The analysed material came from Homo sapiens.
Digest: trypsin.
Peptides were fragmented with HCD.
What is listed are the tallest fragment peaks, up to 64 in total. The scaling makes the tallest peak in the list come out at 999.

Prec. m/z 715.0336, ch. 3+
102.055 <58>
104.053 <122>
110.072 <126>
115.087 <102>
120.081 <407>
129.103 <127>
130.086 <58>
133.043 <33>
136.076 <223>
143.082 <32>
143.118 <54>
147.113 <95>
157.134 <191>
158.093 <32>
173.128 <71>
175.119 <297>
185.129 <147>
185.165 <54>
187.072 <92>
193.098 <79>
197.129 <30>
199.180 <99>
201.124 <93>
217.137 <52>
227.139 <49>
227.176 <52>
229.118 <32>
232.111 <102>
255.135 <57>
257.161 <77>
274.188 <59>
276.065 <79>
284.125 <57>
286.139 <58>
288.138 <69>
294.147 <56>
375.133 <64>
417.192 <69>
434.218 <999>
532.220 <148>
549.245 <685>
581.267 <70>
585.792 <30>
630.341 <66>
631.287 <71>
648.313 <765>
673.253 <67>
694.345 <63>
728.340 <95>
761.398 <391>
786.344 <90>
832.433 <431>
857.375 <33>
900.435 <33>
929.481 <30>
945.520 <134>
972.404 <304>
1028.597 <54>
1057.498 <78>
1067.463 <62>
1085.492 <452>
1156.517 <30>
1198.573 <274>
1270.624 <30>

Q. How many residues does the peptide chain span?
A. 19 residues long.

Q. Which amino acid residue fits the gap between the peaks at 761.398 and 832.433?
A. The difference is 71.035, which corresponds to alanine (A), residue mass 71.037.

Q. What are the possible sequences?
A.
  GELSGHFEDLLLAIVN[Deamidated]C[Carbamidomethyl]VR (confidence 0.99)

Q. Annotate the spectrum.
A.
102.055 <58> immonium E
104.053 <122> none
110.072 <126> immonium H
115.087 <102> none
120.081 <407> immonium F
129.103 <127> none
130.086 <58> none
133.043 <33> immonium C(cam)
136.076 <223> none
143.082 <32> none
143.118 <54> none
147.113 <95> none
157.134 <191> internal-LA-CO
158.093 <32> y1-NH3
173.128 <71> internal-LS-CO
175.119 <297> y1
185.129 <147> internal-LA
185.165 <54> none
187.072 <92> b2
193.098 <79> none
197.129 <30> none
199.180 <99> internal-LL-CO
201.124 <93> internal-LS
217.137 <52> none
227.139 <49> none
227.176 <52> internal-LL
229.118 <32> internal-DL
232.111 <102> none
255.135 <57> none
257.161 <77> y2-NH3
274.188 <59> y2
276.065 <79> internal-N[Deamidated]C[Carbamidomethyl]
284.125 <57> none
286.139 <58> none
288.138 <69> none
294.147 <56> none
375.133 <64> internal-VN[Deamidated]C[Carbamidomethyl]
417.192 <69> y3-NH3
434.218 <999> y3
532.220 <148> y4-NH3
549.245 <685> y4
581.267 <70> b6
585.792 <30> none
630.341 <66> none
631.287 <71> y5-NH3
648.313 <765> y5
673.253 <67> none
694.345 <63> none
728.340 <95> b7
761.398 <391> y6
786.344 <90> none
832.433 <431> y7
857.375 <33> b8
900.435 <33> none
929.481 <30> none
945.520 <134> y8
972.404 <304> b9
1028.597 <54> none
1057.498 <78> a10
1067.463 <62> none
1085.492 <452> b10
1156.517 <30> none
1198.573 <274> b11
1270.624 <30> none

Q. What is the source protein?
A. Annexin A3 (ANXA3, P12429), residues 230 to 248.